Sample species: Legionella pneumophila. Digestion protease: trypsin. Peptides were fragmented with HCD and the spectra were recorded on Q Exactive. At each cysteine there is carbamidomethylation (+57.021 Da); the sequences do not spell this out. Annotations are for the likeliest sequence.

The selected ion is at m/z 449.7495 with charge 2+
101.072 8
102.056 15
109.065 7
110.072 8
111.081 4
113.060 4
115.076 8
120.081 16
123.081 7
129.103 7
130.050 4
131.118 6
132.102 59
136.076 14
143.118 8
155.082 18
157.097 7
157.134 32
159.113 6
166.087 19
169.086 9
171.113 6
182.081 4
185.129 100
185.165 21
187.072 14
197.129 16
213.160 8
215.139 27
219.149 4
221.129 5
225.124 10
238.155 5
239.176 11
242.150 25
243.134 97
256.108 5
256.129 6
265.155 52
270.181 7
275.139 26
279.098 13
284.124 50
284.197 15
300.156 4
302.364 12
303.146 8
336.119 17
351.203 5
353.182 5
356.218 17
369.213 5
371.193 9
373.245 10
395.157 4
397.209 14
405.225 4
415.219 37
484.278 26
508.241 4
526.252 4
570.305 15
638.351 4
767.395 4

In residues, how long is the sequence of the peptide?
Residue count: 8.

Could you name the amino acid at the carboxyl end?
Leucine or isoleucine (L/I).

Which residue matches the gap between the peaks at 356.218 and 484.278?
The gap is 128.060, which matches glutamine (Q), residue mass 128.059.

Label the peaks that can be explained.
y1 at 132.102 | y4 at 415.219 | b2 at 243.134 | b3 at 356.218 | b4 at 484.278 | b6 at 638.351 | b7 at 767.395 | y3-H2O at 300.156 | y4-H2O at 397.209 | y5-NH3 at 526.252 | b2-H2O at 225.124 | a2 at 215.139 | PGE internal at 284.124 | ELQ-H2O internal at 353.182 | ELQ internal at 371.193 | immonium Q at 101.072 | immonium E at 102.056

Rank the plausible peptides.
IELQPGEL (high)